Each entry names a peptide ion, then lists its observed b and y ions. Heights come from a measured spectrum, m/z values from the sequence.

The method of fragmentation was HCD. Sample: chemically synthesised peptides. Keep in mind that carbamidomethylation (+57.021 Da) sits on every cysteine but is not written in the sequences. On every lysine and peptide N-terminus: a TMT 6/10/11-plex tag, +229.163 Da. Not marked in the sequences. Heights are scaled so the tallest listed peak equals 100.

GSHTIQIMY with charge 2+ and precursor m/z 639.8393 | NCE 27
m=182.081 i=2 y1
m=306.669 i=6 b4(2+)
m=313.122 i=6 y2
m=363.211 i=8 b5(2+)
m=427.240 i=100 b6(2+)
m=483.782 i=65 b7(2+)
m=511.283 i=3 b3
m=549.302 i=12 b8(2+)
m=554.264 i=2 y4
m=612.330 i=7 b4
m=725.414 i=18 b5
m=853.473 i=13 b6
m=966.557 i=7 b7

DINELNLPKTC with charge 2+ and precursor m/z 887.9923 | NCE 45
m=179.048 i=4 y1
m=280.096 i=3 y2
m=345.197 i=100 b1
m=458.281 i=16 b2
m=572.324 i=21 b3
m=637.354 i=3 y3
m=701.367 i=28 b4
m=734.407 i=17 y4
m=814.451 i=10 b5
m=847.491 i=2 y5
m=928.494 i=13 b6
m=1041.578 i=2 b7

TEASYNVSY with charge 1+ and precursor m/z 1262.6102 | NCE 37
m=182.081 i=1 y1
m=269.113 i=2 y2
m=331.218 i=32 b1
m=460.260 i=100 b2
m=531.298 i=68 b3
m=618.330 i=83 b4
m=781.393 i=28 b5
m=895.436 i=52 b6
m=994.504 i=4 b7

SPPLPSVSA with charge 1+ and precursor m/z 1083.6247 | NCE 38
m=177.087 i=9 y2
m=276.155 i=6 y3
m=317.202 i=100 b1
m=363.187 i=3 y4
m=414.255 i=18 b2
m=460.240 i=60 y5
m=511.308 i=9 b3
m=573.324 i=9 y6
m=624.392 i=53 b4
m=670.377 i=6 y7
m=767.430 i=83 y8
m=808.477 i=11 b6
m=907.545 i=4 b7
m=994.577 i=2 b8

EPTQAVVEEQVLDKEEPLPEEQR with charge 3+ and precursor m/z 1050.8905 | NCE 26
m=175.119 i=15 y1
m=303.178 i=35 y2
m=359.213 i=69 b1
m=432.220 i=11 y3
m=658.315 i=20 y5
m=685.372 i=5 b4
m=742.401 i=100 y10(2+)
m=756.409 i=5 b5
m=799.915 i=4 y11(2+)
m=855.477 i=7 b6
m=856.457 i=8 y12(2+)
m=868.452 i=28 y7
m=954.546 i=3 b7
m=970.020 i=7 y14(2+)
m=997.495 i=12 y8
m=1013.067 i=6 b14(2+)
m=1034.542 i=5 y15(2+)
m=1077.588 i=11 b15(2+)
m=1083.588 i=6 b8
m=1126.537 i=3 y9
m=1142.110 i=20 b16(2+)
m=1212.631 i=3 b9
m=1247.178 i=7 b18(2+)
m=1396.729 i=9 y22(2+)
m=1424.747 i=3 b21(2+)
m=1667.869 i=7 b13

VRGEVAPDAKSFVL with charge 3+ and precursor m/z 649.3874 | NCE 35
m=132.102 i=7 y1
m=231.170 i=20 y2
m=243.174 i=4 b2(2+)
m=271.684 i=4 b3(2+)
m=336.206 i=33 b4(2+)
m=378.239 i=3 y3
m=385.740 i=27 b5(2+)
m=421.258 i=48 b6(2+)
m=469.785 i=11 b7(2+)
m=527.298 i=100 b8(2+)
m=553.326 i=11 y8(2+)
m=562.817 i=7 b9(2+)
m=671.404 i=8 b4
m=741.446 i=24 b10(2+)
m=770.472 i=15 b5
m=784.962 i=36 b11(2+)
m=822.529 i=5 y5
m=841.509 i=29 b6
m=858.496 i=48 b12(2+)
m=893.566 i=28 y6
m=908.030 i=7 b13(2+)
m=1008.593 i=9 y7
m=1053.589 i=12 b8
m=1105.646 i=23 y8

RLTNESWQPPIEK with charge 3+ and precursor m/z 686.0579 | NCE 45
m=193.639 i=3 b1(2+)
m=357.727 i=9 b4(2+)
m=358.231 i=18 y4(2+)
m=376.276 i=100 y1
m=386.271 i=16 b1
m=406.758 i=9 y5(2+)
m=422.248 i=28 b5(2+)
m=465.764 i=23 b6(2+)
m=505.318 i=80 y2
m=558.804 i=4 b7(2+)
m=600.403 i=4 b3
m=618.402 i=40 y3
m=622.833 i=7 b8(2+)
m=714.446 i=12 b4
m=715.455 i=71 y4
m=812.508 i=30 y5
m=843.489 i=27 b5
m=930.521 i=22 b6
m=1116.600 i=16 b7
m=1213.678 i=10 y8

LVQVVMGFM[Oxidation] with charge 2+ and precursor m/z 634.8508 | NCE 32
m=166.053 i=83 y1
m=313.122 i=27 y2
m=343.254 i=7 b1
m=370.143 i=14 y3
m=442.323 i=10 b2
m=501.184 i=16 y4
m=570.381 i=36 b3
m=600.252 i=3 y5
m=669.450 i=79 b4
m=768.518 i=100 b5
m=899.559 i=43 b6
m=956.580 i=64 b7
m=1103.648 i=16 b8

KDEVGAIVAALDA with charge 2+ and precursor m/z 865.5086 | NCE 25
m=205.082 i=2 y2
m=318.166 i=2 y3
m=389.203 i=1 y4
m=460.240 i=2 y5
m=529.816 i=9 b6(2+)
m=559.309 i=3 y6
m=586.358 i=23 b7(2+)
m=635.892 i=39 b8(2+)
m=671.411 i=58 b9(2+)
m=702.455 i=3 b2
m=706.929 i=100 b10(2+)
m=763.471 i=34 b11(2+)
m=820.985 i=60 b12(2+)
m=831.498 i=2 b3
m=930.566 i=2 b4
m=1058.625 i=3 b6
m=1171.709 i=5 b7
m=1270.777 i=4 b8
m=1341.814 i=2 b9
m=1412.851 i=1 b10

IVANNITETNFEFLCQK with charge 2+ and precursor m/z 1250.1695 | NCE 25
m=343.254 i=78 b1
m=376.276 i=42 y1
m=442.323 i=76 b2
m=504.334 i=39 y2
m=513.360 i=56 b3
m=627.403 i=32 b4
m=664.365 i=70 y3
m=741.446 i=46 b5
m=777.449 i=27 y4
m=854.530 i=100 b6
m=924.517 i=42 y5
m=955.577 i=26 b7
m=1053.560 i=19 y6
m=1084.620 i=45 b8
m=1185.668 i=22 b9
m=1200.628 i=15 y7
m=1299.711 i=9 b10
m=1314.671 i=18 y8
m=1415.719 i=23 y9
m=1544.762 i=8 y10
m=1575.822 i=9 b12
m=1645.809 i=24 y11

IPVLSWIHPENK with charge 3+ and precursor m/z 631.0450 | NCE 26
m=343.254 i=25 b1
m=358.711 i=20 y4(2+)
m=376.276 i=5 y1
m=427.240 i=31 y5(2+)
m=483.782 i=3 y6(2+)
m=490.319 i=4 y2
m=576.822 i=2 y7(2+)
m=588.361 i=84 b8(2+)
m=619.361 i=5 y3
m=620.338 i=3 y8(2+)
m=636.887 i=2 b9(2+)
m=652.460 i=4 b4
m=701.408 i=1 b10(2+)
m=716.414 i=100 y4
m=739.492 i=8 b5
m=758.430 i=2 b11(2+)
m=774.940 i=49 y11(2+)
m=853.473 i=19 y5
m=925.571 i=15 b6
m=966.557 i=11 y6
m=1038.655 i=37 b7
m=1175.714 i=6 b8

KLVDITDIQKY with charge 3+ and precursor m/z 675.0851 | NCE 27
m=182.081 i=5 y1
m=350.760 i=9 b2(2+)
m=390.744 i=4 y4(2+)
m=400.294 i=20 b3(2+)
m=457.807 i=100 b4(2+)
m=514.349 i=23 b5(2+)
m=539.339 i=19 y2
m=564.873 i=25 b6(2+)
m=622.387 i=79 b7(2+)
m=667.398 i=36 y3
m=678.929 i=36 b8(2+)
m=742.958 i=24 b9(2+)
m=780.482 i=27 y4
m=895.509 i=15 y5
m=996.556 i=13 y6
m=1109.640 i=24 y7

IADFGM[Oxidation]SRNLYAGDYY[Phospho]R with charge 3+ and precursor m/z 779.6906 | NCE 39
m=175.119 i=64 y1
m=343.254 i=39 b1
m=414.291 i=18 b2
m=418.149 i=10 y2
m=529.318 i=93 b3
m=581.212 i=100 y3
m=619.313 i=4 b9(2+)
m=675.856 i=4 b10(2+)
m=676.387 i=13 b4
m=685.798 i=20 y10(2+)
m=696.239 i=7 y4
m=729.314 i=16 y11(2+)
m=753.260 i=27 y5
m=824.297 i=33 y6
m=878.930 i=6 b14(2+)
m=880.444 i=3 b6
m=987.361 i=20 y7
m=1100.445 i=8 y8
m=1214.488 i=6 y9

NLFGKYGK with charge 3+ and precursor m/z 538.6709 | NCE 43
m=344.213 i=100 b1
m=376.276 i=19 y1
m=433.297 i=47 y2
m=457.297 i=49 b2
m=477.313 i=6 y4(2+)
m=505.824 i=20 y5(2+)
m=509.826 i=9 b5(2+)
m=579.358 i=27 y6(2+)
m=591.358 i=5 b6(2+)
m=596.361 i=47 y3
m=604.366 i=23 b3
m=619.869 i=3 b7(2+)
m=635.900 i=16 y7(2+)
m=661.387 i=11 b4
m=953.618 i=2 y4
m=1010.640 i=6 y5
m=1157.708 i=2 y6